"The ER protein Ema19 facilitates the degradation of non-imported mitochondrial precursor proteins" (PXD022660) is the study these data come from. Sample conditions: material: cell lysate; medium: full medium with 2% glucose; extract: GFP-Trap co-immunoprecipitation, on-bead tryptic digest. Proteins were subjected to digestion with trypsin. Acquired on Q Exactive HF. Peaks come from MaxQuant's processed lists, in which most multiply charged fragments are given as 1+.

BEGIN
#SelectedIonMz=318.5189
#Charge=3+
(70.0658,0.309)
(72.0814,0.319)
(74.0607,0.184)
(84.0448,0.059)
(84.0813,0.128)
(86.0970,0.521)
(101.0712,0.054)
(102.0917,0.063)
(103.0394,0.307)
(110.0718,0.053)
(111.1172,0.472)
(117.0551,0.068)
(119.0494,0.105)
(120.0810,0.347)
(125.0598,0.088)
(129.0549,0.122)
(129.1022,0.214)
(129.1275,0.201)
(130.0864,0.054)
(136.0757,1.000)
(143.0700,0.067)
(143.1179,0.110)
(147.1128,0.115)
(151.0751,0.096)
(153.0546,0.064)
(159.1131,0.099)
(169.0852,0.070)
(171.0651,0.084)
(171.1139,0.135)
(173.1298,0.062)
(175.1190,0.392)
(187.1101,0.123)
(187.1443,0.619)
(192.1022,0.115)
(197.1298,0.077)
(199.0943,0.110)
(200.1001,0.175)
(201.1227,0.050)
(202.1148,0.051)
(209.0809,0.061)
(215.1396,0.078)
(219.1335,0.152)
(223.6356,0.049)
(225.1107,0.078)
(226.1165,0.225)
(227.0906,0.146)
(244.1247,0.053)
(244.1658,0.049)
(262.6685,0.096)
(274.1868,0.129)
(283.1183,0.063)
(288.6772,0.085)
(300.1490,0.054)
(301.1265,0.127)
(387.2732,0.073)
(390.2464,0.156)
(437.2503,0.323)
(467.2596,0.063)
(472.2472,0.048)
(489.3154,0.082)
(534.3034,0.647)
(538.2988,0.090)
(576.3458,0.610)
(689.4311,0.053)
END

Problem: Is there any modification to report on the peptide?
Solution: None.

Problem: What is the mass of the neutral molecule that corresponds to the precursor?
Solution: 952.535 Da; that is (m/z − 1.00728) times 3.

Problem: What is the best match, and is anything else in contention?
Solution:
1. YTISVSKR	confident

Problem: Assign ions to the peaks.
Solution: y1 175.1190; y3 390.2464; y4 489.3154; y5 576.3458; y5++ 288.6772; y6 689.4311; imm V 72.0814; imm T 74.0607; imm K-NH3 84.0813; imm L/I 86.0970; imm Y 136.0757

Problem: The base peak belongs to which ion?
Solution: m/z 136.0757 is identified as imm Y, representing the immonium ion of tyrosine.